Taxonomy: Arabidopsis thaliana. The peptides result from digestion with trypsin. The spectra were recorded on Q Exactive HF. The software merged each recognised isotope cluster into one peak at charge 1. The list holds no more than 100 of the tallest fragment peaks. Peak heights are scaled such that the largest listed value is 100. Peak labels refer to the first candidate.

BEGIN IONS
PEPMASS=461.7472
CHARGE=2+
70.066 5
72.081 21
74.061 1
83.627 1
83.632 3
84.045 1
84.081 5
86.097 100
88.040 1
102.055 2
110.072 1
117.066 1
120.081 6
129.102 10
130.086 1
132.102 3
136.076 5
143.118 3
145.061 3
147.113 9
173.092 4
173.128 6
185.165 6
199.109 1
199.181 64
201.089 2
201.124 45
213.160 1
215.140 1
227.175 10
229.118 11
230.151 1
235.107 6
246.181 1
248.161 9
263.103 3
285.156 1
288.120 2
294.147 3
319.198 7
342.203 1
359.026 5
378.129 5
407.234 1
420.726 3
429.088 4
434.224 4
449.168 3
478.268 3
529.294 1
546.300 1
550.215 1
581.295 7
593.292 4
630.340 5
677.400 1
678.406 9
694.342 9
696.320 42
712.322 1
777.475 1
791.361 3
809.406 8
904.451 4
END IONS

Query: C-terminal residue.
Lysine, written K.

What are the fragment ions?
y1 147.11
y2 248.16
y3 319.20
y4 434.22
y5 581.30
y6 696.32
y7 809.41
b2 227.18
b3 342.20
y1-H2O 129.10
y1-NH3 130.09
y2-H2O 230.15
a2 199.18
internal AT 173.09
internal ID-CO 201.12
internal ID 229.12
internal DF-CO 235.11
internal DF 263.10
internal DAT 288.12
internal DFD 378.13
internal DFDA 449.17
immonium T 74.06
immonium K-NH3 84.08
immonium L/I 86.10
immonium D 88.04
immonium F 120.08

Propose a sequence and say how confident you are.
LIDFDATK [secure, 99%]

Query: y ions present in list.
y1, y2, y3, y4, y5, y6 and y7.

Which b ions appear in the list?
b2 and b3.

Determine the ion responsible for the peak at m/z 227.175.
The peak at m/z 227.175 is assigned to b2, which represents the first 2 residues (LI), charge 1+.

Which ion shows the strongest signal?
m/z 86.097, ion immonium L/I, the immonium ion of leucine or isoleucine.